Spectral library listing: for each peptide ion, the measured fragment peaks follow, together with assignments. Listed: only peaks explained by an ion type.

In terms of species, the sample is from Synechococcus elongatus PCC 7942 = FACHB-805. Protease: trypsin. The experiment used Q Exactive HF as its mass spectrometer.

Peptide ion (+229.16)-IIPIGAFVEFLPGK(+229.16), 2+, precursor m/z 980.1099
120.081 21 immonium F
230.170 100 cleaved tag
268.166 6 int(PIG)
315.259 35 a1
339.203 10 int(PIGA)
343.254 84 b1
376.276 63 y1
428.344 11 a2
456.339 52 b2
486.271 6 int(PIGAF)
530.350 78 y3
638.371 5 y10-H2O 2+
643.434 10 y4
666.474 5 b4
790.502 5 y5
794.534 7 b6
919.544 5 y6
941.603 5 b7
1169.715 5 b9
Probability: 0.99

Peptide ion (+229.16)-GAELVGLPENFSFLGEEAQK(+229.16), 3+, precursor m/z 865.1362
120.081 39 immonium F
187.071 8 int(GE)
199.108 12 int(PE-CO)
227.103 28 int(PE)
230.170 68 cleaved tag
234.124 5 int(NF-CO)
262.119 6 int(NF)
341.146 40 int(PEN)
358.229 5 b2
376.276 57 y1
487.272 31 b3
487.308 7 y2-NH3
488.214 10 int(PENF)
504.335 28 y2
572.361 7 a4
575.372 34 y3
600.356 39 b4
671.430 6 a5
699.424 42 b5
704.414 18 y4
756.446 97 b6
833.457 10 y5
841.535 25 a7
869.530 100 b7
890.478 52 y6
1003.563 14 y7
1095.626 6 b9
1150.631 6 y8
1209.670 5 b10
1237.663 9 y9
Probability: 0.99

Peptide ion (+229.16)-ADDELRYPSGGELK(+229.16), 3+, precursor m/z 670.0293
112.087 10 immonium R-NH3
136.076 53 immonium Y
157.097 7 int(PS-CO)
185.092 5 int(PS)
230.170 100 cleaved tag
273.212 11 a1
301.207 14 b1
376.276 43 y1
399.236 6 int(ELR)
416.234 42 b2
428.177 9 int(PSGGE)
458.768 12 y7 2+
465.248 31 b6 2+
489.360 28 y2
531.261 83 b3
632.309 12 a4
660.304 62 b4
674.893 28 y10 2+
675.426 5 y4
732.445 23 y5
739.415 22 y11 2+
745.393 7 a5
760.364 11 b12 2+
773.388 16 b5
796.927 15 y12 2+
819.477 27 y6
912.463 27 b6-NH3
916.530 52 y7
1075.524 10 b7-NH3
1079.593 14 y8
Probability: 0.99